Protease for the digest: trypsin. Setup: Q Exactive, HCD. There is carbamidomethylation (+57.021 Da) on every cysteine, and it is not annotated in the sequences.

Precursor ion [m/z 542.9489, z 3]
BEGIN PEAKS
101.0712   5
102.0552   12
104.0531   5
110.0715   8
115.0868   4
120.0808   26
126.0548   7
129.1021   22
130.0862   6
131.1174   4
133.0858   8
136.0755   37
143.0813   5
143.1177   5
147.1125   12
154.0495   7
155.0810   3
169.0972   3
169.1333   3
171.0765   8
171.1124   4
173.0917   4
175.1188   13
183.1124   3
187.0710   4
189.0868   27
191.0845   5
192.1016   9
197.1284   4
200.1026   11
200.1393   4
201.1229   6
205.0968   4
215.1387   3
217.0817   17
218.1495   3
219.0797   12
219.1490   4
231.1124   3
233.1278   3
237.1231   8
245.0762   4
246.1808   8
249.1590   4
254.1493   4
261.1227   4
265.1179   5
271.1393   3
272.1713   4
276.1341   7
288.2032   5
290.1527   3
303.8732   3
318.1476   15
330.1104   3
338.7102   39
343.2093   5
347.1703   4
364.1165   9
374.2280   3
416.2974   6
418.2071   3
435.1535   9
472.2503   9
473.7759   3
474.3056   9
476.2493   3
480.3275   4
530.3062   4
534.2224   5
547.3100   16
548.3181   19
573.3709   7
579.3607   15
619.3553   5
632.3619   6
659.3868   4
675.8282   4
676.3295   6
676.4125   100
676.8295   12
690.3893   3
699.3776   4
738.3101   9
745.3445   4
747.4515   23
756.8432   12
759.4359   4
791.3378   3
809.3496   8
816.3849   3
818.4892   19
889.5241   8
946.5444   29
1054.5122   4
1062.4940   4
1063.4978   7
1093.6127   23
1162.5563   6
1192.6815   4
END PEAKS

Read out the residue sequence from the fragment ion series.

Given a precursor m/z of 542.9489 and a charge of 3+, the neutral mass equals 1625.825 Da.

y series read C-terminus first; origin at water plus a proton (19.018):
y1 147.1125: +128.0947 = K
y3 416.2974: +269.1849 = a gap consistent with L/I + R
y4 579.3607: +163.0633 = Y
y5 676.4125: +97.0518 = P
y6 747.4515: +71.0390 = A
y7 818.4892: +71.0377 = A
y8 889.5241: +71.0349 = A
y9 946.5444: +57.0203 = G
y10 1093.6127: +147.0683 = F
y11 1192.6815: +99.0688 = V
Whole peptide (MH+) minus the last y ion: 434.15 = a gap of unknown composition

b ions, from the N-terminus, starting at a proton (1.007):
b2 217.0817: +216.0744 = a gap consistent with D + T, or E + S
b3 364.1165: +147.0348 = M(+15.99)
b4 435.1535: +71.0370 = A
b5 534.2224: +99.0689 = V
b7 738.3101: +204.0877 = a gap consistent with F + G
b8 809.3496: +71.0395 = A

Together the steps give <gap 216.0744>M(+15.99)AVFGAAAPY<gap 269.1849>K, with each open stretch written as its mass.

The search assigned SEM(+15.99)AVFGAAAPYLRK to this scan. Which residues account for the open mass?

SE accounts for the 216.0744 gap (calc. 216.075).
LR accounts for the 269.1849 gap (calc. 269.185).
Peptide mass: 1625.824 Da (calculated).

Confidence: near certain
Identified fragments: 102.0552 is immonium E, 104.0531 is immonium M, 115.0868 is int(AA-CO), 120.0808 is immonium F, 129.1021 is y1-H2O, 130.0862 is y1-NH3, 136.0755 is immonium Y, 143.0813 is int(AA), 143.1177 is int(AV-CO), 147.1125 is y1, 169.0972 is int(AP), 171.1124 is int(AV), 189.0868 is a2, 191.0845 is int(M(+15.99)A-CO), 200.1026 is int(GAA), 200.1393 is y3-NH3^2, 205.0968 is int(FG), 217.0817 is b2, 219.0797 is int(M(+15.99)A), 233.1278 is int(PY-CO), 261.1227 is int(PY), 271.1393 is int(GAAA), 276.1341 is int(FGA), 318.1476 is int(M(+15.99)AV), 338.7102 is y5^2, 347.1703 is int(FGAA), 364.1165 is b3, 374.2280 is y6^2, 416.2974 is y3, 435.1535 is b4, 473.7759 is y9^2, 530.3062 is int(PYLR), 534.2224 is b5, 547.3100 is y10^2, 579.3607 is y4, 632.3619 is y12^2, 659.3868 is y5-NH3, 676.4125 is y5, 738.3101 is b7, 747.4515 is y6, 791.3378 is b8-H2O, 809.3496 is b8, 816.3849 is b9-CH4SO, 818.4892 is y7, 889.5241 is y8, 946.5444 is y9, 1093.6127 is y10, 1192.6815 is y11